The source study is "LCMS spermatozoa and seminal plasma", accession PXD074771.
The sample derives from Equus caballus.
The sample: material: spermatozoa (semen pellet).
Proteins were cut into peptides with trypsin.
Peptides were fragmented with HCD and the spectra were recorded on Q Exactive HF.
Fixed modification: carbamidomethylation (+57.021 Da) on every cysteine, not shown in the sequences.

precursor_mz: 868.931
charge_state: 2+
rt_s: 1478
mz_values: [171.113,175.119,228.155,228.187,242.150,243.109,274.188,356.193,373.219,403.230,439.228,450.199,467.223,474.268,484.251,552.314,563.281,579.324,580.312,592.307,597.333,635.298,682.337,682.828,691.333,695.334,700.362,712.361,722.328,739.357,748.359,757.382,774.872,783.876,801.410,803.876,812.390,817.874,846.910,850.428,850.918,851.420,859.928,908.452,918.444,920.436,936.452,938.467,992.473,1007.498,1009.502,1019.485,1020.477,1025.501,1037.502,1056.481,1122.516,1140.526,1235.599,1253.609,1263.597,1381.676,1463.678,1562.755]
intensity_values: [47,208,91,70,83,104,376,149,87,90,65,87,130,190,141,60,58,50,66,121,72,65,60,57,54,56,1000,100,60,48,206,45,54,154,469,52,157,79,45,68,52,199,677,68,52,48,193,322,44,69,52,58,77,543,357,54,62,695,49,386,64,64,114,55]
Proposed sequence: LGANQLDSHTPEAEVR
Confidence: 99%
PTMs: none; Cleavages seen: 14 of 15; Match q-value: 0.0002; Protein match: Serine protease 8 (PRSS8, F7BC37); Position in protein: 115-130; Order not fixed by the main ion series: P11-E12
Fragment ions: 171.11 = b2; 175.12 = y1; 242.15 = b3; 243.11 = int NQ; 274.19 = y2; 356.19 = b4; 403.23 = y3; 467.22 = b5-NH3; 474.27 = y4; 484.25 = b5; 579.32 = b6-H2O; 580.31 = b6-NH3; 597.33 = b6; 682.34 = y12-H2O(2+); 682.83 = y12-NH3(2+); 691.33 = y12(2+); 695.33 = b7-NH3; 700.36 = y6; 712.36 = b7; 739.36 = y13-H2O(2+); 748.36 = y13(2+); 774.87 = y14-H2O(2+); 783.88 = y14(2+); 801.41 = y7; 803.88 = y15-NH3(2+); 812.39 = y15(2+); 859.93 = prec-H2O(2+); 908.45 = a9; 918.44 = b9-H2O; 936.45 = b9; 938.47 = y8; 1007.50 = y9-H2O; 1009.50 = a10; 1019.49 = b10-H2O; 1020.48 = b10-NH3; 1025.50 = y9; 1037.50 = b10; 1122.52 = y10-H2O; 1140.53 = y10; 1235.60 = y11-H2O; 1253.61 = y11; 1263.60 = b12; 1381.68 = y12; 1463.68 = b14; 1562.76 = b15